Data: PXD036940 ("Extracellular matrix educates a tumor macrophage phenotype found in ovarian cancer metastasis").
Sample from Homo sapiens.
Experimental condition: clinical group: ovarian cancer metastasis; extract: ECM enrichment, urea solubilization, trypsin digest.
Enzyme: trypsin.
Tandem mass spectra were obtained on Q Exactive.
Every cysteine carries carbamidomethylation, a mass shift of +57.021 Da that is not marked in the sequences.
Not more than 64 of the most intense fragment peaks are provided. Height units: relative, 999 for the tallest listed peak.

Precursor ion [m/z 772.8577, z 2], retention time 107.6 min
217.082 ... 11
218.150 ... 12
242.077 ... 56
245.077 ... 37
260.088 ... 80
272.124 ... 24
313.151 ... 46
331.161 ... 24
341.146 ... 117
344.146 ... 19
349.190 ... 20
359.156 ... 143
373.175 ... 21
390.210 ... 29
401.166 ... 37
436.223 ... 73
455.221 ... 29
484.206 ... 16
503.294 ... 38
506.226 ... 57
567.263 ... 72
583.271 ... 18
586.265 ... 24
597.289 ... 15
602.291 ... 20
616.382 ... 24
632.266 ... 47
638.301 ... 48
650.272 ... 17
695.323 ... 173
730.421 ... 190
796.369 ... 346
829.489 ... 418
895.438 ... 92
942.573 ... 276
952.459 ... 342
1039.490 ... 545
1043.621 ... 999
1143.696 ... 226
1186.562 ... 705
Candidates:
  (+43.01)-DTVFSGVTGAMSMAK | 85%
  another sequence or form | 15%
Calculated mass: 1543.7011 Da
Organism: Homo sapiens
Neutral mass: 1543.701 Da
Fragment annotation:
217.082 ... 11 <none>
218.150 ... 12 <y(2)>
242.077 ... 56 <b(2)-18>
245.077 ... 37 <none>
260.088 ... 80 <b(2)>
272.124 ... 24 <none>
313.151 ... 46 <none>
331.161 ... 24 <a(3)>
341.146 ... 117 <b(3)-18>
344.146 ... 19 <none>
349.190 ... 20 <y(3)>
359.156 ... 143 <b(3)>
373.175 ... 21 <none>
390.210 ... 29 <none>
401.166 ... 37 <none>
436.223 ... 73 <y(4)>
455.221 ... 29 <none>
484.206 ... 16 <none>
503.294 ... 38 <none>
506.226 ... 57 <b(4)>
567.263 ... 72 <y(5)>
583.271 ... 18 <none>
586.265 ... 24 <none>
597.289 ... 15 <none>
602.291 ... 20 <none>
616.382 ... 24 <none>
632.266 ... 47 <b(6)-18>
638.301 ... 48 <y(6)>
650.272 ... 17 <b(6)>
695.323 ... 173 <y(7)>
730.421 ... 190 <none>
796.369 ... 346 <y(8)>
829.489 ... 418 <none>
895.438 ... 92 <y(9)>
942.573 ... 276 <none>
952.459 ... 342 <y(10)>
1039.490 ... 545 <y(11)>
1043.621 ... 999 <none>
1143.696 ... 226 <none>
1186.562 ... 705 <y(12)>